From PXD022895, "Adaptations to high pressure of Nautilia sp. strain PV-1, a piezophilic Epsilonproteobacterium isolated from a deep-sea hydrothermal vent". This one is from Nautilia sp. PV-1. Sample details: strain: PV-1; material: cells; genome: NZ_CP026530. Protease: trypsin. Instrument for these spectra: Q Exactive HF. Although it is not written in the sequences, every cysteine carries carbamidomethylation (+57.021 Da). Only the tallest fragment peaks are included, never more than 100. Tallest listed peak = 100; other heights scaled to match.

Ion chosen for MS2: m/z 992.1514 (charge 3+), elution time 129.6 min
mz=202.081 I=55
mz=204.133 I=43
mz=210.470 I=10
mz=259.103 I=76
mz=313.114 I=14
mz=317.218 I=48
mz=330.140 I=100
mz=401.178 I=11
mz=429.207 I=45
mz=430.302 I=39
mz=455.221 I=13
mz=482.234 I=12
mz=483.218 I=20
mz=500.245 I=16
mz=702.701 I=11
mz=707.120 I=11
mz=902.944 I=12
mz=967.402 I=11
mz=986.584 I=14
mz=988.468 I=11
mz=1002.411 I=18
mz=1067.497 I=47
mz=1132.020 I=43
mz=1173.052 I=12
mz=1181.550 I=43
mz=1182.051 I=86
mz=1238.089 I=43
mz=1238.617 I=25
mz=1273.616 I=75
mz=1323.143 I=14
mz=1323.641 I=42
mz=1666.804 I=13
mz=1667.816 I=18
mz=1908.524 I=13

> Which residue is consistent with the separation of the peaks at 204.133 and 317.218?
The gap equals 113.085 and corresponds to leucine or isoleucine (L/I), which has a residue mass of 113.084.

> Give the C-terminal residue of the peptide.
Lysine, i.e. K.

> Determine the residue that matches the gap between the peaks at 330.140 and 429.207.
They sit 99.067 apart, and that matches valine (V) (residue mass 99.068).

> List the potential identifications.
NSGAVAIVEGTGDHPCEYMTGGEVIILGK - 0.99

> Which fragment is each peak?
m/z 202.081: b(2)
m/z 204.133: y(2)
m/z 259.103: b(3)
m/z 313.114: b(4)-NH3
m/z 317.218: y(3)
m/z 330.140: b(4)
m/z 429.207: b(5)
m/z 430.302: y(4)
m/z 482.234: b(6)-H2O
m/z 483.218: b(6)-NH3
m/z 500.245: b(6)
m/z 986.584: y(10)
m/z 988.468: y(18)²⁺
m/z 1067.497: y(20)²⁺
m/z 1132.020: y(21)²⁺
m/z 1181.550: y(22)²⁺
m/z 1182.051: y(22)²⁺ isotope
m/z 1238.089: y(23)²⁺
m/z 1273.616: y(24)²⁺
m/z 1323.143: y(25)²⁺
m/z 1323.641: y(25)²⁺ isotope
m/z 1666.804: y(15)
m/z 1667.816: y(15) isotope